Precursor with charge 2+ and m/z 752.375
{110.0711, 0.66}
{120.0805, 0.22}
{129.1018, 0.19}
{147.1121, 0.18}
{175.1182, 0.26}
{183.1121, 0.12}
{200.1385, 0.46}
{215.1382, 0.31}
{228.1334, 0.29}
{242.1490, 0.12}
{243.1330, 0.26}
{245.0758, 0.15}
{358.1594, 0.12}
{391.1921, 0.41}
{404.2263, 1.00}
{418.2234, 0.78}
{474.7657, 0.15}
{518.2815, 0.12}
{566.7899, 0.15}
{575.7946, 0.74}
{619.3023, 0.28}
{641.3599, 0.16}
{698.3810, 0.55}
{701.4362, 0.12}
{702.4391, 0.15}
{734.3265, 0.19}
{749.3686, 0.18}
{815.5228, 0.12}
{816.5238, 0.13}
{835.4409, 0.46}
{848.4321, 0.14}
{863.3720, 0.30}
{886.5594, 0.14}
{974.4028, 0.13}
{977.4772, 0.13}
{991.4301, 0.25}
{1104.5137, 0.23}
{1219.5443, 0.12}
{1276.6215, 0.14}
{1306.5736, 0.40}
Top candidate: NLAN(deam)LEVSEGDTIK
Estimated probability: 75%
Peak identities:
147.1121	y1
749.3686	y7
848.4321	y8
977.4772	y9
1276.6215	y12
228.1334	b2
129.1018	y1-H2O
200.1385	a2

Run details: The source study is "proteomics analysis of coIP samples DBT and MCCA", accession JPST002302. The sample comes from Mus musculus. Recorded for this sample: genotype: wild type; treatment: anti-MCCA antibody pull-down. Proteolysis was carried out with trypsin. Spectra from Q Exactive, fragmentation method HCD.